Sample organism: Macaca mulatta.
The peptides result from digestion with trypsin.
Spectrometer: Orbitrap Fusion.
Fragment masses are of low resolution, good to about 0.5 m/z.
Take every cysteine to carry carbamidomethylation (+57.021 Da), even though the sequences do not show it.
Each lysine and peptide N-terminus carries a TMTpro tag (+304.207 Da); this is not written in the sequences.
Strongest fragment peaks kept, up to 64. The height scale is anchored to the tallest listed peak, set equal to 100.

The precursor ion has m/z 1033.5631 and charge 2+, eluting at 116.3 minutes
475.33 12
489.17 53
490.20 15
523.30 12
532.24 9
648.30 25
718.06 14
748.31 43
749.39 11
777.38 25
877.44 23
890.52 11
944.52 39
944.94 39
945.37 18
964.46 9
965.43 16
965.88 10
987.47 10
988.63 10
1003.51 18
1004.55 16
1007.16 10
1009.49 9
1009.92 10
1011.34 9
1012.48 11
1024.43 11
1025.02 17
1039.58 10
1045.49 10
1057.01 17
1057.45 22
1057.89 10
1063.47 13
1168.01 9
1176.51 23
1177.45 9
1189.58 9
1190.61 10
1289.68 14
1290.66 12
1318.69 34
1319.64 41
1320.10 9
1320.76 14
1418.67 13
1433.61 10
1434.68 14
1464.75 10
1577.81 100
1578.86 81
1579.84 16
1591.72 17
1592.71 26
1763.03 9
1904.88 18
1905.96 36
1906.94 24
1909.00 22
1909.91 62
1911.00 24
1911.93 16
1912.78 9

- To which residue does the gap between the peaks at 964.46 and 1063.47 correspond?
  The gap is 99.01, which matches valine (V), residue mass 99.07.

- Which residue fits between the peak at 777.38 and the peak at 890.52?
  The gap equals 113.14 and corresponds to leucine or isoleucine (L/I), which has a residue mass of 113.08.

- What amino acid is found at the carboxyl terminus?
  Arginine [R].

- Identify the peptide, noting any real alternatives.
  GLGTDESVLIEVLCTR - very high, 99%

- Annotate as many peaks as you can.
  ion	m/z
b2	475.33
b3 or y4-NH3	532.24
y5	648.30
b5	748.31
b5 isotope	749.39
y6	777.38
b6	877.44
y7	890.52
b7	964.46
y8	1003.51
precursor-H2O²⁺	1024.43
b8-H2O	1045.49
b8	1063.47
b9	1176.51
b9 isotope	1177.45
y10	1189.58
b10	1289.68
b10 isotope	1290.66
y11	1318.69
b11	1418.67
y12	1433.61
y14	1591.72